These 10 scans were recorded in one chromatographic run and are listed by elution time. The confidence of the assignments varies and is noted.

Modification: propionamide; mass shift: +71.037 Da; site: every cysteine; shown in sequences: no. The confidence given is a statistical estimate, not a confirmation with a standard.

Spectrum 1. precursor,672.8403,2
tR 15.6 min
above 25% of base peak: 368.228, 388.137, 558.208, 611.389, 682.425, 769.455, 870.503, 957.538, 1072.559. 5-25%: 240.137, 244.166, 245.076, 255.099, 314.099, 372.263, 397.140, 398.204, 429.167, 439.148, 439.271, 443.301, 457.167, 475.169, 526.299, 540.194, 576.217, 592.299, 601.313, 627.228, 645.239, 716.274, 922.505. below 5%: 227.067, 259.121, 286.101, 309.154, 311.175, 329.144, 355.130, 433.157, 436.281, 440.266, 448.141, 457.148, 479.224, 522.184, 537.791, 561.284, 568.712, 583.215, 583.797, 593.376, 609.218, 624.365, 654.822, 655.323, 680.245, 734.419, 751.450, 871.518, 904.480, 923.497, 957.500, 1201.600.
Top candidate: [Carbamyl]-TENSTSAPAAKPK [0.90]
Fragment annotation: 244.17 -> y2, 372.26 -> y3, 443.30 -> y4, 611.39 -> y6, 682.43 -> y7, 769.46 -> y8, 870.50 -> y9, 957.54 -> y10, 475.17 -> b4, 576.22 -> b5, 751.45 -> y8-18, 592.30 -> y12-17^2, 457.17 -> b4-18, 558.21 -> b5-18, 645.24 -> b6-18, 716.27 -> b7-18, 240.14 -> int APA, 368.23 -> int PAAK

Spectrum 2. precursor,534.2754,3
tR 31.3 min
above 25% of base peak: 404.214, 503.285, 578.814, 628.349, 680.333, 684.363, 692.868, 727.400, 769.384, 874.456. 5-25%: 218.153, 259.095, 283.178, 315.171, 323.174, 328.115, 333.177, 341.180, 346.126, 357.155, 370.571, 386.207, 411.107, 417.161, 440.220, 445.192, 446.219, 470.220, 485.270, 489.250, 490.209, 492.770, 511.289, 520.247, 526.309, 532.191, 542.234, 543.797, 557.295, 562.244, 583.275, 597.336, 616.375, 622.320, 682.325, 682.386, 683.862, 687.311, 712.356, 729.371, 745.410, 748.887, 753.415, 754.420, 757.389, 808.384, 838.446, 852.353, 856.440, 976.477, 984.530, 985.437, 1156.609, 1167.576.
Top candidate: no confident match

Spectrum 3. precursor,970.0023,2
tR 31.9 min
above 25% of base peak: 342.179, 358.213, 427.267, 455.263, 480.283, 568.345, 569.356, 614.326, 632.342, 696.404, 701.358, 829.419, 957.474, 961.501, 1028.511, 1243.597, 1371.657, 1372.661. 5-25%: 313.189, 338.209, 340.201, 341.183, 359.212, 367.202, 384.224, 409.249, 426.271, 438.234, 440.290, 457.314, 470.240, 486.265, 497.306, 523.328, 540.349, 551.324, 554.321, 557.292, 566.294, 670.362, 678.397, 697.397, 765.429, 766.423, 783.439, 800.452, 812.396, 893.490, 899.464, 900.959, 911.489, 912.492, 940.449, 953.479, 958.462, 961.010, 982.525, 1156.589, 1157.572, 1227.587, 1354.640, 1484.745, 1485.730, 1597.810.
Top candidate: AAAQLLQSQAQQSGAQQT[Dehydrated]K [0.90]
Fragment annotation: 358.21 -> y3, 486.27 -> y4, 614.33 -> y6, 701.36 -> y7, 829.42 -> y8, 957.47 -> y9, 1028.51 -> y10, 1156.59 -> y11, 1243.60 -> y12, 1371.66 -> y13, 1484.75 -> y14, 1597.81 -> y15, 342.18 -> b4, 455.26 -> b5, 568.35 -> b6, 696.40 -> b7, 783.44 -> b8, 911.49 -> b9, 982.53 -> b10, 340.20 -> y3-18, 341.18 -> y3-17, 812.40 -> y8-17, 940.45 -> y9-17, 470.24 -> y9-18^2, 1354.64 -> y13-17, 438.23 -> b5-17, 551.32 -> b6-17, 678.40 -> b7-18, 765.43 -> b8-18, 766.42 -> b8-17, 893.49 -> b9-18, 427.27 -> a5, 540.35 -> a6, 961.01 -> prec-18^2, 961.50 -> prec-17^2, 313.19 -> int AQL, 384.22 -> int AAQL, 426.27 -> int AQLL, 912.49 -> b9 M+1, 1372.66 -> y13 M+1

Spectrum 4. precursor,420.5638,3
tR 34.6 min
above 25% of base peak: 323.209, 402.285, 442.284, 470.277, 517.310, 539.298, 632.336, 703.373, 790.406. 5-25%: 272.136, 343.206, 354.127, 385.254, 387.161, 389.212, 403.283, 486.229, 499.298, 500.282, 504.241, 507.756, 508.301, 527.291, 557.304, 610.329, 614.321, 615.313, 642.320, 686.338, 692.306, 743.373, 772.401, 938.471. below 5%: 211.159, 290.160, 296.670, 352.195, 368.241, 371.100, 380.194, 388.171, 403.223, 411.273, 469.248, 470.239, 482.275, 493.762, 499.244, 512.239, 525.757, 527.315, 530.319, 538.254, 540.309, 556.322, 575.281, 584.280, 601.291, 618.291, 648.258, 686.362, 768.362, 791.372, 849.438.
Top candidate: unidentified

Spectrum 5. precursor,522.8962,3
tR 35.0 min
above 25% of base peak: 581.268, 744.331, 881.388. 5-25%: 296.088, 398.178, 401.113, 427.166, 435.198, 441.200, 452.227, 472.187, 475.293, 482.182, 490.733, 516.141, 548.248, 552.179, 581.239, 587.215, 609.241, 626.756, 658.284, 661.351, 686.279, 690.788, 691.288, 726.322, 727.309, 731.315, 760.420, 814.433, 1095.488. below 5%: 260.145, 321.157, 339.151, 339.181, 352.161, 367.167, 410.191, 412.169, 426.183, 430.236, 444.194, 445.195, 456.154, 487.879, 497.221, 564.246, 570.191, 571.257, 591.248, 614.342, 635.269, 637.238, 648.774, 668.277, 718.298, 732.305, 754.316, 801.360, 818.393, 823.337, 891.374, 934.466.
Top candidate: DVT[Dehydrated]CDVHYENYR [0.70]; alternatively D[Dehydrated]VTCDVHYENYR [0.20]
Fragment annotation for the leading candidate: 452.23 -> y3, 581.27 -> y4, 744.33 -> y5, 881.39 -> y6, 441.20 -> y6^2, 490.73 -> y7^2, 1095.49 -> y8, 548.25 -> y8^2, 635.27 -> y9^2, 726.32 -> y11^2, 472.19 -> b4, 587.22 -> b5, 686.28 -> b6, 823.34 -> b7, 412.17 -> b7^2, 321.16 -> y2-17, 435.20 -> y3-17, 564.25 -> y4-17, 727.31 -> y5-17, 626.76 -> y9-17^2, 668.28 -> b6-18, 444.19 -> a4, 658.28 -> a6, 352.16 -> int DVH

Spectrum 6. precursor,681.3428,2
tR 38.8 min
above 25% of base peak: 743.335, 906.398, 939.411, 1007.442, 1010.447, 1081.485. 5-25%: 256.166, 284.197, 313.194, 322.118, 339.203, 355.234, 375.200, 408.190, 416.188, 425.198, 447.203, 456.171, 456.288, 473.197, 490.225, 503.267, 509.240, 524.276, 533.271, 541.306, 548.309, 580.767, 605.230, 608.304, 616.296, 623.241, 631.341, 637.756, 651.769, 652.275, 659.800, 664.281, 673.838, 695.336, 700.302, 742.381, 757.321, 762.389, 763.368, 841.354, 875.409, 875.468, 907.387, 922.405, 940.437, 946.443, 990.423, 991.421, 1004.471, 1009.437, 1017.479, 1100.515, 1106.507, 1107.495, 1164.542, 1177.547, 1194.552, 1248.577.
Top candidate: LAAVTYN[Ammonia-loss]GVDNNK [0.65]
Fragment annotation: 375.20 -> y3, 490.23 -> y4, 743.34 -> y7, 906.40 -> y8, 1007.44 -> y9, 1106.51 -> y10, 1177.55 -> y11, 1248.58 -> y12, 256.17 -> b3, 355.23 -> b4, 456.29 -> b5, 473.20 -> y4-17, 990.42 -> y9-17, 580.77 -> y11-17^2, 991.42 -> y9-17 M+1

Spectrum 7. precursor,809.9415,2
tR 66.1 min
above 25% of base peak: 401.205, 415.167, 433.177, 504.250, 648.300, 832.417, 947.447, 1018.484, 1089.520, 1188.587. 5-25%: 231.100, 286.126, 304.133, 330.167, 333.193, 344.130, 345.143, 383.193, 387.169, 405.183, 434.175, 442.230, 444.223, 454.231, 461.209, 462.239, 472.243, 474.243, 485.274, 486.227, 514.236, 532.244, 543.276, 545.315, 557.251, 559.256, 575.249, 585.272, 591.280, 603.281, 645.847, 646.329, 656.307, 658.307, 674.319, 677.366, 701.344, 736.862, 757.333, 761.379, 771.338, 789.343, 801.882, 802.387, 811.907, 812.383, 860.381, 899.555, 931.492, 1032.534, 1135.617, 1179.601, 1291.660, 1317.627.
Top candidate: AVASCSEEAVQVLLK via the M+1 peak [0.60]; alternatively QFPASRLARMLDGR via the M+1 peak [0.05]
Fragment annotation for the leading candidate: 899.56 -> y8

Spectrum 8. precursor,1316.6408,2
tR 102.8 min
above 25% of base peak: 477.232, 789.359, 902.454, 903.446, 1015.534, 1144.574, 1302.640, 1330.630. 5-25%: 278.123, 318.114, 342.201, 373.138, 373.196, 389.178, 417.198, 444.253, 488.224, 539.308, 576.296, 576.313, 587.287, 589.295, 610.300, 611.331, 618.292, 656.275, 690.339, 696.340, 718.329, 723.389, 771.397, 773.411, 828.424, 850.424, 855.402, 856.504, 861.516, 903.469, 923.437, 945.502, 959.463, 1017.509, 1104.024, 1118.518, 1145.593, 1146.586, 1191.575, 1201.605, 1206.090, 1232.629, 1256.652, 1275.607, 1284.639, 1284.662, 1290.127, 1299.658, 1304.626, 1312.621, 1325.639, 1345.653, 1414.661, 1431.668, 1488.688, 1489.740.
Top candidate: MGVEAVMALLEGTPDTPACVVSLSGN [0.90]
Fragment annotation: 477.23 -> y5, 576.30 -> y6, 1017.51 -> y10, 1330.63 -> y13, 1431.67 -> y14, 1488.69 -> y15, 488.22 -> b5, 587.29 -> b6, 718.33 -> b7, 789.36 -> b8, 902.45 -> b9, 1015.53 -> b10, 1144.57 -> b11, 1201.61 -> b12, 1302.64 -> b13, 1312.62 -> y13-18, 1414.66 -> y14-17, 1284.64 -> b13-18, 656.28 -> int PDTPAC

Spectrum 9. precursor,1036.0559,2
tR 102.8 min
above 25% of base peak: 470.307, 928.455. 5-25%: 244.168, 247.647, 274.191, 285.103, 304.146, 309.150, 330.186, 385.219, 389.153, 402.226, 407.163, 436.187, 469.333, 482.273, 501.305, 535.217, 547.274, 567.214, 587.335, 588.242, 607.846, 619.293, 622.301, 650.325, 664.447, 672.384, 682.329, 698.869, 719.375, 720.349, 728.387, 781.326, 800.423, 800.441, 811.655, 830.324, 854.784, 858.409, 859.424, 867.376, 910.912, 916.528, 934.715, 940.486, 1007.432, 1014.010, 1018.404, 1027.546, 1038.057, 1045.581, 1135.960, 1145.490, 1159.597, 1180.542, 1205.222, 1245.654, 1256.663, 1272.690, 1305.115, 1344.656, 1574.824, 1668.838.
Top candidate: LWTVLDAIDQM[Oxidation]WLPVVR [0.55]
Fragment annotation: 274.19 -> y2, 470.31 -> y4, 1159.60 -> y9, 1272.69 -> y10, 728.39 -> b6, 1027.55 -> b9, 482.27 -> b4-18

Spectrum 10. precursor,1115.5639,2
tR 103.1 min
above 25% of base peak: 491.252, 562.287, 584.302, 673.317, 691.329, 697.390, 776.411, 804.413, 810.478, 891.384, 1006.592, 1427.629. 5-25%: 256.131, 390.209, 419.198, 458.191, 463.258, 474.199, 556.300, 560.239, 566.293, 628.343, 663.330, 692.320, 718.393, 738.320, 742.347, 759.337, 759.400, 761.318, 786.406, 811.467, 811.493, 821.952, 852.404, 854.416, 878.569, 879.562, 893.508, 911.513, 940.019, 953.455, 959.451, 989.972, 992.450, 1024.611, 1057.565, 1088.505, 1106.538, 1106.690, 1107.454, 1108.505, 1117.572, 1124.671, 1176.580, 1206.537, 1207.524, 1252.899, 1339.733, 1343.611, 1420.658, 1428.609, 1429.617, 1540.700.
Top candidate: EGGVQLLLTIVDTPGFGDAVDN [0.90]
Fragment annotation: 891.38 -> y9, 992.45 -> y10, 1107.45 -> y11, 1206.54 -> y12, 1420.66 -> y14, 584.30 -> b6, 697.39 -> b7, 810.48 -> b8, 911.51 -> b9, 1024.61 -> b10, 1339.73 -> b13, 566.29 -> b6-18, 893.51 -> b9-18, 1006.59 -> b10-18, 256.13 -> int TPG, 474.20 -> int PGFGD

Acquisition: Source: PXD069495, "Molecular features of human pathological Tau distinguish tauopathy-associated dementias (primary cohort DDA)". Sampled organism(s): Homo sapiens. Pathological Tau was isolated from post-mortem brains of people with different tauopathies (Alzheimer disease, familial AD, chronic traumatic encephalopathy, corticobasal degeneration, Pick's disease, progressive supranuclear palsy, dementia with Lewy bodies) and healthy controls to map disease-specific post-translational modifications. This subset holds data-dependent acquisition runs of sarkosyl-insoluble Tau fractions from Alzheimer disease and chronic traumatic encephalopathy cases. Conditions of this sample: material: cerebral cortex; clinical group: Alzheimer disease; extract: sarkosyl-insoluble fraction. Digestion enzyme: trypsin. MS instrument: timsTOF Pro.